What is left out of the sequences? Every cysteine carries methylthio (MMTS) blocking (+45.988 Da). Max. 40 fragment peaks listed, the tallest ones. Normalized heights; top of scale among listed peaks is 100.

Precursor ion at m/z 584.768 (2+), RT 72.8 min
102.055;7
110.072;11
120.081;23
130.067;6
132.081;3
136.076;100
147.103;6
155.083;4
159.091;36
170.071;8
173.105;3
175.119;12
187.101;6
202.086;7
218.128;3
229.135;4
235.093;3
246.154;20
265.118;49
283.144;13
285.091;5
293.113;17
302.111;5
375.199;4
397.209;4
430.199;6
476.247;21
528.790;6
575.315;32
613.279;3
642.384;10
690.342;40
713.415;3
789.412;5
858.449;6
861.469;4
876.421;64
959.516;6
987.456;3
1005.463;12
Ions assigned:
* 175.119 = y1
* 246.154 = y2
* 375.199 = y3
* 476.247 = y4
* 575.315 = y5
* 690.342 = y6
* 876.421 = y7
* 1005.463 = y8
* 293.113 = b2
* 430.199 = y7-NH3++
* 987.456 = y8-H2O
* 265.118 = a2
* 302.111 = int. WD
* 102.055 = imm(E)
* 136.076 = imm(Y)
* 159.091 = imm(W)
Call: YEWDVTEAR (almost certain, 99%)
Modified residues: none; Matched intensity: 74%; Order not shown by the fragments: none

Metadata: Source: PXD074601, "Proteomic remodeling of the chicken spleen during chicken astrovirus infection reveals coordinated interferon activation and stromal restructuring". The origin of the sample is Gallus gallus. Recorded for this sample: strain: specific-pathogen-free White Leghorn; material: spleen; time: 4 days post-infection. Protease: trypsin. Mass spectrometer: Q Exactive.